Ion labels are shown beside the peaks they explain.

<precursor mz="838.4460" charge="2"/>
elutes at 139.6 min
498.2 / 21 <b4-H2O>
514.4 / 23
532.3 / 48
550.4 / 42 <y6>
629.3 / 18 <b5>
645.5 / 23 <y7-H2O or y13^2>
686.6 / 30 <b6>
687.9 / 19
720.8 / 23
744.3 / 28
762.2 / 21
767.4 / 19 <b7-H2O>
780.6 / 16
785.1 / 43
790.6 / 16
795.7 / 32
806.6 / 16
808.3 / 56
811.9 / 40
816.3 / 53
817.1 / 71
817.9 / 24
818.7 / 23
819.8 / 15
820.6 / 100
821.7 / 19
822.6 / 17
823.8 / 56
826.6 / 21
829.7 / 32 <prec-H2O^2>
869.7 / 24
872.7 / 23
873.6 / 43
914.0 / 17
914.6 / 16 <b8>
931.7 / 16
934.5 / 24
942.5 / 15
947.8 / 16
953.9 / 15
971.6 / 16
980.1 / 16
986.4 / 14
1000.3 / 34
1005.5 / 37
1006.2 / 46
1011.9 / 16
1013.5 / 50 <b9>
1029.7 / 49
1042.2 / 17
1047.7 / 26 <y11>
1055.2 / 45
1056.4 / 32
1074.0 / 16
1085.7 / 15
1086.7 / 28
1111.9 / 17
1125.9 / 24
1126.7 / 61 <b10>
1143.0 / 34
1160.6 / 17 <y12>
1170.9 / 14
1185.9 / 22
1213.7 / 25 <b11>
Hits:
1) (carb)-ELTELGVEVISTGGTK (good, 90%)
PTMs: carbamylation on the N-terminus
Chemical formula: C71H122N18O28
Calculated mass: 1674.8676 Da
Error: +5.9 ppm
Bonds covered: 7 of 15
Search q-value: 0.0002
Taxon: Bacillus subtilis
Order not shown by the fragments: E1-E4, V7-E8, T12-K16

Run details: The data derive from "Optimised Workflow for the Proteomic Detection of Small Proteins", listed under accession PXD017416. The sample was obtained from Bacillus subtilis subsp. subtilis str. 168. Sample details: strain: 168 trp+; material: cells; extract: Lys-C digest; method: LTQ Orbitrap Elite, CID. Fragmentation = CID. The fragment scans are low resolution (about ±0.5 m/z).